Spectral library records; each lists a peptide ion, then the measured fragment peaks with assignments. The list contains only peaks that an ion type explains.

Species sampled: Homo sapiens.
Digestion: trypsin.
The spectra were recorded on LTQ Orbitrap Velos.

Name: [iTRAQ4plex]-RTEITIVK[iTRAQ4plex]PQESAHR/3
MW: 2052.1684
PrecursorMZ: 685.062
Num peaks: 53
110.071 8 immonium H
145.107 8 cleaved tag
158.092 3 y(1)-NH3+
175.119 42 y(1)+
226.118 2 internal PQ
295.151 3 y(2)-NH3+
312.178 3 y(2)+
364.214 2 b(5)-H2O++
373.218 4 b(5)++
383.215 3 y(3)+
412.703 5 y(7)++
429.761 3 b(6)++
470.247 14 y(4)+
514.272 3 b(3)-NH3+
531.302 8 b(3)+
548.803 17 y(8)++
598.336 6 y(9)++
599.288 8 y(5)+
606.391 2 b(8)-H2O++
606.883 7 b(8)-NH3++
615.394 76 b(8)++
627.356 5 b(4)-NH3+
650.286 2 internal PQESAH
654.881 2 y(10)++
679.060 13 prec-H2O+++
679.390 38 prec-NH3+++
705.403 3 y(11)++
710.318 2 y(6)-NH3+
727.349 6 y(6)+
727.950 6 b(10)++
745.434 7 b(5)+
761.943 4 y(12)++
783.963 2 b(11)-NH3++
792.469 9 b(11)++
806.389 2 y(7)-H2O+
807.375 7 y(7)-NH3+
824.401 100 y(7)+
826.979 7 b(12)-H2O++
827.491 4 b(12)-H2O++ isotope
830.523 7 a(6)+
835.988 4 b(12)++
841.491 3 b(6)-NH3+
858.515 12 b(6)+
862.504 3 b(13)-H2O++
871.503 7 b(13)++
876.988 5 y(14)++
929.588 7 a(7)+
940.035 4 b(14)++
940.539 5 b(14)++ isotope
957.588 10 b(7)+
1096.595 2 y(8)+
1195.662 3 y(9)+
1229.780 5 b(8)+
Estimated probability: 99%

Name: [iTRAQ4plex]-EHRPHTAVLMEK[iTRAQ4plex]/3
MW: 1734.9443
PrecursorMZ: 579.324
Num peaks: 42
110.072 16 immonium H
145.109 20 cleaved tag
173.093 4 internal TA
207.125 4 internal PH-CO
235.121 11 internal PH
246.159 21 a(1)+
274.154 26 b(1)+
276.158 4 y(3)++
284.161 4 b(3)++
291.217 62 y(1)+
294.169 5 internal HR
392.706 4 b(5)-NH3++
401.219 13 b(5)++
402.250 12 y(2)-H2O+
411.213 3 b(2)+
420.261 32 y(2)+
442.738 18 b(6)-H2O++
451.743 20 b(6)++
478.255 23 b(7)-H2O++
487.262 100 b(7)++
527.793 8 b(8)-H2O++
528.286 13 b(8)-NH3++
536.796 78 b(8)++
550.293 7 b(3)-NH3+
551.302 89 y(3)+
567.316 18 b(3)+
573.324 45 prec-H2O+++
584.335 5 b(9)-H2O++
585.331 6 y(9)++
593.338 37 b(9)++
654.874 3 y(10)-NH3++
658.861 6 b(10)++
663.384 13 y(10)++
722.907 5 y(11)-H2O++
723.388 10 b(11)++
731.912 53 y(11)++
763.456 28 y(5)+
773.433 4 a(5)+
801.429 9 b(5)+
834.494 16 y(6)+
935.541 6 y(7)+
1169.658 8 y(9)+
Estimated probability: 99%

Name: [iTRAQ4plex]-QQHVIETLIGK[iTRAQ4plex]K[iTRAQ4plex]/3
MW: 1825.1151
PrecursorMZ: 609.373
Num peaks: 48
101.070 6 immonium Q
110.071 29 immonium H
145.107 33 cleaved tag
209.139 9 internal HV-CO
237.134 11 internal HV
243.133 4 internal IE
245.172 8 a(1)+
266.124 6 internal QH
269.645 27 b(3)++
273.167 27 b(1)+
291.214 54 y(1)+
310.719 18 y(3)++
319.180 49 b(4)++
326.170 9 internal IET-H2O
330.225 6 internal GK[iTRAQ4plex]
344.180 6 internal IET
365.191 5 internal QHV
367.262 21 y(4)++
375.721 19 b(5)++
401.225 13 b(2)+
423.802 11 y(5)++
440.243 37 b(6)++
474.327 26 y(6)++
481.761 77 b(7)-H2O++
490.766 43 b(7)++
510.289 15 a(3)+
529.844 5 y(7)-H2O++
538.284 79 b(3)+
538.850 13 y(7)++
563.410 17 y(2)+
595.391 23 y(8)++
603.379 13 prec-H2O+++
603.708 26 prec-NH3+++
620.431 100 y(3)+
637.352 45 b(4)+
644.923 15 y(9)++
713.453 19 y(10)++
733.515 73 y(4)+
750.435 14 b(5)+
768.971 12 y(11)-NH3++
777.476 9 y(11)++
846.601 18 y(5)+
879.477 8 b(6)+
947.646 16 y(6)+
962.515 6 b(7)-H2O+
1076.687 8 y(7)+
1189.771 22 y(8)+
1288.833 5 y(9)+
Estimated probability: 99%

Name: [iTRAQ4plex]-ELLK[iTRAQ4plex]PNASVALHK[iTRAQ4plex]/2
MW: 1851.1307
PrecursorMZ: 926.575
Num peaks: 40
110.072 28 immonium H
145.108 45 cleaved tag
158.093 6 internal NA-CO
186.088 2 internal NA
212.104 9 internal PN
223.156 8 internal LH-CO
246.158 15 a(1)+
251.152 7 internal LH
258.145 2 internal ASV
274.153 45 b(1)+
283.141 13 internal PNA
291.216 100 y(1)+
359.243 7 a(2)+
370.173 5 internal PNAS
370.258 3 internal K[iTRAQ4plex]P
386.287 6 internal LK[iTRAQ4plex]
387.238 59 b(2)+
399.750 2 y(6)++
410.265 13 y(2)-H2O+
426.271 3 y(7)-H2O++
428.276 86 y(2)+
472.327 15 a(3)+
499.380 4 internal LLK[iTRAQ4plex]
500.322 27 b(3)+
523.348 2 y(3)-H2O+
527.832 6 b(7)++
540.279 7 internal PNASVA
541.360 21 y(3)+
562.342 11 b(8)-H2O++
571.346 13 b(8)++
611.875 5 b(9)-H2O++
612.397 19 y(4)+
620.883 3 b(9)++
656.398 3 b(10)++
711.471 4 y(5)+
744.525 14 a(4)+
772.520 29 b(4)+
798.496 6 y(6)+
1080.633 7 y(9)+
1311.789 2 b(10)+
Estimated probability: 99%

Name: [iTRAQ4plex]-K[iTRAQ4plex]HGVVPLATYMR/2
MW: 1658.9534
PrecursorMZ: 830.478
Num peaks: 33
110.070 24 immonium H
136.075 35 immonium Y
145.107 28 cleaved tag
158.091 28 y(1)-NH3+
175.118 100 y(1)+
282.179 44 internal PLA
289.130 39 y(2)-NH3+
294.154 40 internal HGV
306.158 18 y(2)+
383.226 23 internal PLAT
389.308 12 a(1)+
393.221 29 internal HGVV
417.303 29 b(1)+
452.193 19 y(3)-NH3+
453.787 12 b(6)++
469.218 18 y(3)+
510.329 18 b(7)++
526.367 30 a(2)+
546.289 15 internal PLATY
554.362 20 b(2)+
570.266 14 y(4)+
587.370 9 b(9)-H2O++
611.383 39 b(3)+
641.303 18 y(5)+
682.454 71 a(4)+
710.449 91 b(4)+
781.525 17 a(5)+
809.518 67 b(5)+
834.411 20 y(7)-NH3+
851.437 91 y(7)+
950.507 29 y(8)+
1106.591 27 y(10)+
1243.652 49 y(11)+
Estimated probability: 99%

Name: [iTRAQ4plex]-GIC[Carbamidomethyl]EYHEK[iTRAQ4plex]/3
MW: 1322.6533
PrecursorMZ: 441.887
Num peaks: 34
102.054 7 immonium E
110.070 100 immonium H
133.042 8 immonium C(cam)
136.075 50 immonium Y
145.106 13 cleaved tag
202.129 9 b(1)+
239.111 2 internal HE-CO
262.083 2 internal C[Carbamidomethyl]E-CO
267.107 4 internal HE
273.132 5 internal YH-CO
274.186 2 y(1)-NH3+
279.160 55 y(3)++
287.218 9 a(2)+
290.078 7 internal C[Carbamidomethyl]E
291.213 94 y(1)+
301.127 9 internal YH
315.212 21 b(2)+
360.691 8 y(4)++
402.244 40 y(2)-H2O+
420.255 66 y(2)+
435.885 6 prec-H2O+++
447.247 9 a(3)+
452.702 5 b(6)++
453.140 2 internal C[Carbamidomethyl]EY
475.242 37 b(3)+
505.225 6 y(6)++
517.227 3 b(7)++
557.312 38 y(3)+
576.289 15 a(4)+
604.284 76 b(4)+
720.375 6 y(4)+
739.350 15 a(5)+
767.345 25 b(5)+
849.423 2 y(5)+
Estimated probability: 99%